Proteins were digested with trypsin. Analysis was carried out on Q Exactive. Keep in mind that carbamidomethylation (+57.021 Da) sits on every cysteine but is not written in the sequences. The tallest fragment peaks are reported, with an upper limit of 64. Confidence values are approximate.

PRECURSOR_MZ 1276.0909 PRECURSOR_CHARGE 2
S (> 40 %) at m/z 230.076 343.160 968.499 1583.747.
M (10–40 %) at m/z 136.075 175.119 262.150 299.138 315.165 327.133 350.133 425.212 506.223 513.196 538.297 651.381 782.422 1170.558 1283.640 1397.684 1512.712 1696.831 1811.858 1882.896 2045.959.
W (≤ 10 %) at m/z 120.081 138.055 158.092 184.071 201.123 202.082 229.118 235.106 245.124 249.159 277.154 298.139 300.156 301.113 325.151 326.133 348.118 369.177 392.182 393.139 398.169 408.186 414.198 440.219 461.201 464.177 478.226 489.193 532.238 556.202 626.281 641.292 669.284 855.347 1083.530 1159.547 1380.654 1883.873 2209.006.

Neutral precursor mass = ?
With 1.00728 as the proton mass, (m/z − 1.00728) × 2 = 2550.167 Da.

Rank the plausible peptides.
NDIYYADIADNISDWMLLYSR (confidence 99%)

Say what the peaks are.
136.075: immonium Y | 158.092: y1-NH3 | 175.119: y1 | 201.123: int(IS) | 202.082: a2 | 229.118: int(DI) | 230.076: b2 | 235.106: int(YA) | 245.124: y2-NH3 | 249.159: int(IY-CO) | 262.150: y2 | 277.154: int(IY) | 299.138: int(YY-CO) | 300.156: int(ADI) | 301.113: int(ADN) | 315.165: a3 | 325.151: b3-H2O | 326.133: b3-NH3 | 327.133: int(YY) | 343.160: b3 | 350.133: int(YAD) | 392.182: int(DIY) | 398.169: int(YYA) | 408.186: y3-NH3 | 414.198: int(IADN) | 425.212: y3 | 440.219: int(IYY) | 478.226: a4 | 489.193: b4-NH3 | 506.223: b4 | 513.196: int(YYAD) | 538.297: y4 | 641.292: a5 | 651.381: y5 | 669.284: b5 | 782.422: y6 | 855.347: b7 | 968.499: y7 | 1083.530: y8 | 1170.558: y9 | 1283.640: y10 | 1380.654: y11-NH3 | 1397.684: y11 | 1512.712: y12 | 1583.747: y13 | 1696.831: y14 | 1811.858: y15 | 1882.896: y16 | 2045.959: y17 | 2209.006: y18

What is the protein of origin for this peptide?
Lipoprotein (TDE_0803, Q73PJ6), residues 78 to 98.

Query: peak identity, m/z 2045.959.
It is y17 at m/z 2045.959: the last 17 residues (YADIADNISDWMLLYSR), charge 1+.

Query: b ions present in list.
b2, b3, b4, b5 and b7.